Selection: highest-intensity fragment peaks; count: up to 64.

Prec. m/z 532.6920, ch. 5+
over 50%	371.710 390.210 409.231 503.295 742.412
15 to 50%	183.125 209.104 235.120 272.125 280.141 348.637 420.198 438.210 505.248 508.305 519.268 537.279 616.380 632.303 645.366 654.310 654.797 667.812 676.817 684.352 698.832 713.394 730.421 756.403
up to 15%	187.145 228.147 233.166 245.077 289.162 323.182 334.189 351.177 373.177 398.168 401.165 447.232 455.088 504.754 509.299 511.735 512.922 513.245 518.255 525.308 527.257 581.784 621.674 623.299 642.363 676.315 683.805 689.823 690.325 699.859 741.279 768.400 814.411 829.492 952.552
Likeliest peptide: AHAASVFLTLLHFDSPPIPHVPHR
Match confidence: 99%
Theoretical neutral mass: 2658.4183 Da
Explained intensity: 46%
Taxon: Homo sapiens
Measured neutral mass: 2658.424 Da
Peak assignments:
mz,ion
209.104,b2
235.120,internal PH
280.141,b3
323.182,y5^2+
334.189,internal PHV
351.177,b4
371.710,y6^2+
390.210,b8-H2O^2+
409.231,y3
420.198,b5-H2O
438.210,b5
508.305,y4
513.245,internal LHFD
519.268,b6-H2O
525.308,y9^2+
537.279,b6
621.674,y16^3+
645.366,y5
684.352,b7
742.412,y6
768.400,y13^2+
952.552,y8

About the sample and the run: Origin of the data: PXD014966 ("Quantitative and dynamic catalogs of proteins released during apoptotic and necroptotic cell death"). This one is from Homo sapiens. Digestion of the proteins employed trypsin. For these spectra the fragmentation method was HCD.